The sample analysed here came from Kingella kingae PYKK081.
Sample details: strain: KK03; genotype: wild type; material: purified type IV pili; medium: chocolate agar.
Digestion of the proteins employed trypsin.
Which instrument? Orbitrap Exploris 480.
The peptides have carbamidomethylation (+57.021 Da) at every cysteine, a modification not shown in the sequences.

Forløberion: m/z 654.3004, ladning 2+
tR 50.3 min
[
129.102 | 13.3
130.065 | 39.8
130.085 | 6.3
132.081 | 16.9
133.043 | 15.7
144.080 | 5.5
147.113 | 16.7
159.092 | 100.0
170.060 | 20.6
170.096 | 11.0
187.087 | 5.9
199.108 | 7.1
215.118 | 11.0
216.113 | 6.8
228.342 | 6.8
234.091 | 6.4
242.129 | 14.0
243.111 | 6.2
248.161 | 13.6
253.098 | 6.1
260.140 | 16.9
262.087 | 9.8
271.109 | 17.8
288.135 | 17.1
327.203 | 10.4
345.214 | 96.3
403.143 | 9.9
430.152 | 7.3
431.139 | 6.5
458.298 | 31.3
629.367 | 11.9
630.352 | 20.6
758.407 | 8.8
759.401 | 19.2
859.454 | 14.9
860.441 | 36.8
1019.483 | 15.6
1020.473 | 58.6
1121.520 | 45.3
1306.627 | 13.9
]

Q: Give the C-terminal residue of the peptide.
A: Lysine, written K.

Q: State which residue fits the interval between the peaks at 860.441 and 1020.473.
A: The gap is 160.032, which matches cysteine (C) with carbamidomethylation, residue mass 160.031.

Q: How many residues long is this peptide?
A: 11 residues in total.

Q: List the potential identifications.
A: WTCTEGN[Deamidated]LPTK (95%)

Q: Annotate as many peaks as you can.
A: 129.102 -> y1-H2O, 130.085 -> y1-NH3, 133.043 -> immonium C(cam), 147.113 -> y1, 159.092 -> immonium W, 199.108 -> internal PT, 234.091 -> internal TC-CO, 248.161 -> y2, 260.140 -> a2, 262.087 -> internal TC, 288.135 -> b2, 327.203 -> y3-H2O, 345.214 -> y3, 430.152 -> b3-H2O, 458.298 -> y4, 630.352 -> y6, 759.401 -> y7, 860.441 -> y8, 1020.473 -> y9, 1121.520 -> y10